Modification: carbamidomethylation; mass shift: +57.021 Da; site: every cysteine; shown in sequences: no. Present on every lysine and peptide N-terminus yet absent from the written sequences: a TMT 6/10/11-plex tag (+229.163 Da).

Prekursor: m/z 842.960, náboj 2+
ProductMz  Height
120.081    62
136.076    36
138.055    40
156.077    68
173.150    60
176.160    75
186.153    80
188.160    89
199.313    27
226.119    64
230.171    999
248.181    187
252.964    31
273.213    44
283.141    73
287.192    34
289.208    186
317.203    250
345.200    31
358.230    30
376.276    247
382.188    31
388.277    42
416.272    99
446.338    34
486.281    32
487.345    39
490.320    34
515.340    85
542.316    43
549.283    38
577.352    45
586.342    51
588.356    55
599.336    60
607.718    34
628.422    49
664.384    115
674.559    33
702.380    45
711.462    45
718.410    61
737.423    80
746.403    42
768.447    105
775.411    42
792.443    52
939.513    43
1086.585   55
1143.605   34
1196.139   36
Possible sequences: {"SPQGFFQSSNK": "confident"}
Elemental formula: C70[13C]8H119N17[15N]2O22
Protein: Transcriptional repressor NF-X1 (Nfx1, B1AY10)
Species: Mus musculus
Measured neutral mass: 1683.905 Da
Order taken from the database: P2-Q3
Annotated peaks: 120.081 (F immonium), 230.171 (intact tag), 283.141 (int PQG), 289.208 (a1), 317.203 (b1), 376.276 (y1), 490.320 (y2), 542.316 (b3), 577.352 (y3), 599.336 (b4), 664.384 (y4), 718.410 (a5), 746.403 (b5), 775.411 (y5-NH3), 792.443 (y5), 939.513 (y6), 1086.585 (y7), 1143.605 (y8)

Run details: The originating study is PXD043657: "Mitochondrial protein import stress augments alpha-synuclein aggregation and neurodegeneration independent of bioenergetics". Species sampled: Mus musculus. Conditions of this sample: material: spinal cord, Triton X-100 insoluble fraction; extract: 0.5% Triton X-100 insoluble fraction. The protease used was trypsin. Spectra were acquired on Orbitrap Fusion Lumos.